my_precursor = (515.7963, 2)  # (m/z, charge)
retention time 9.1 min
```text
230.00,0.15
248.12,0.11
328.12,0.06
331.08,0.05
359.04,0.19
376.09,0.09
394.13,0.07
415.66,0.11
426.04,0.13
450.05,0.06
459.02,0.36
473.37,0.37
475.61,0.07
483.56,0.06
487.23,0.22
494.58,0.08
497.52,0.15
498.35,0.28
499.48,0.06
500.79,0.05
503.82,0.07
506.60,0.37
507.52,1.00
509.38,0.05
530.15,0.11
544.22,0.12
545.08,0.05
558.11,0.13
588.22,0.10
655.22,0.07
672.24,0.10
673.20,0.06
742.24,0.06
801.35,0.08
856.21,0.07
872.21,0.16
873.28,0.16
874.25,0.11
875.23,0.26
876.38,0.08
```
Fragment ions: [(506.60, "precursor-18^2+"), (487.23, "y4"), (359.04, "y3"), (544.22, "b3"), (672.24, "b4"), (856.21, "b6"), (655.22, "b4-17"), (545.08, "b3 isotope")]
Top hit: [+229.1629]-GQEQALR
Estimated confidence: tentative
Close rivals: [+229.1629]-EQGQALR - doubtful
More than one sequence is compatible with the scan.

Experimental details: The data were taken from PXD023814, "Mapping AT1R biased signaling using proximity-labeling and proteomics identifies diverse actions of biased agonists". The sample originates from Homo sapiens. Recorded for this sample: material: cells (streptavidin-enriched proximity-labeled proteins); genotype: doxycycline-inducible AT1R-APEX overexpression; extract: biotin-streptavidin enrichment; method: TMT multiplexed labeling, Orbitrap. The sample was digested using trypsin. Fragmentation was done with CID. Fragments were measured at unit resolution, so match them within 0.5 m/z.